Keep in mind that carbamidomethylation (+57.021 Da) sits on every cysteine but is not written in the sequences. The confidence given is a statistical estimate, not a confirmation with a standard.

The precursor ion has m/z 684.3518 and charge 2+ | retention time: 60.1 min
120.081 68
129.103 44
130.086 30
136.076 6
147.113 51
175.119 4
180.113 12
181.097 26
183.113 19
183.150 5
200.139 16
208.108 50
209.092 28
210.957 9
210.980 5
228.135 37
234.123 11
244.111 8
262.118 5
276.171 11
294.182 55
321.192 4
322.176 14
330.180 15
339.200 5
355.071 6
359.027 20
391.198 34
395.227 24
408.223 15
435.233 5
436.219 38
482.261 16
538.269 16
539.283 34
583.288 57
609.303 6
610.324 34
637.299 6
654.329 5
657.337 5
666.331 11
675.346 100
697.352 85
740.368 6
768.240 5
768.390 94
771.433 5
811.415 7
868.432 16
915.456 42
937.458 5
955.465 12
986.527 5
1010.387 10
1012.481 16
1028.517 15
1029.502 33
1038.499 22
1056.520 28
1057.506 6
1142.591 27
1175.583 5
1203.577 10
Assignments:
m/z 675.346: parent-H2O++
m/z 768.390: y8+
m/z 697.352: y7+
m/z 120.081: F immonium
m/z 583.288: b5-NH3+
m/z 294.182: y2+
m/z 147.113: y1+
m/z 208.108: b2-H2O+
m/z 129.103: y1-H2O+
m/z 915.456: y9+
m/z 436.219: b4-NH3+
m/z 228.135: internal LN
m/z 539.283: y5+
m/z 610.324: y6+
m/z 1029.502: y10+
m/z 130.086: y1-NH3+
m/z 209.092: b2-NH3+
m/z 1056.520: b11-H2O+
m/z 1142.591: y11+
m/z 395.227: y3+
m/z 1012.481: y10-NH3+
m/z 868.432: b9-H2O+
m/z 482.261: y4+
m/z 200.139: internal LN-CO
m/z 322.176: b3-NH3+
m/z 955.465: b10-H2O+
m/z 234.123: internal NF-CO
m/z 276.171: y2-H2O+
m/z 1203.577: b12-H2O+
m/z 811.415: b8-H2O+
m/z 740.368: b7-H2O+
m/z 1057.506: b11-NH3+
m/z 262.118: internal NF
m/z 654.329: b6-NH3+
m/z 339.200: b3+
m/z 435.233: b4-H2O+
m/z 321.192: b3-H2O+
Ranked matches:
- QPLNFASAGSTFK | very high
Theoretical neutral mass: 1366.6881 Da
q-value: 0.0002
Source protein: UDP-N-acetylenolpyruvoylglucosamine reductase (murB, Q180P9)
Position in protein: 218-230
Protein's organism: Clostridioides difficile
Stretches of unproven order: Q1-P2

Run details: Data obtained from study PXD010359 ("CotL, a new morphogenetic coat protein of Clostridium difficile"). Sample: Clostridioides difficile 630. Conditions of this sample: strain: 630; material: spores; extract: total spore proteins, urea 8 M. Enzyme: trypsin. Acquired on Q Exactive HF with HCD.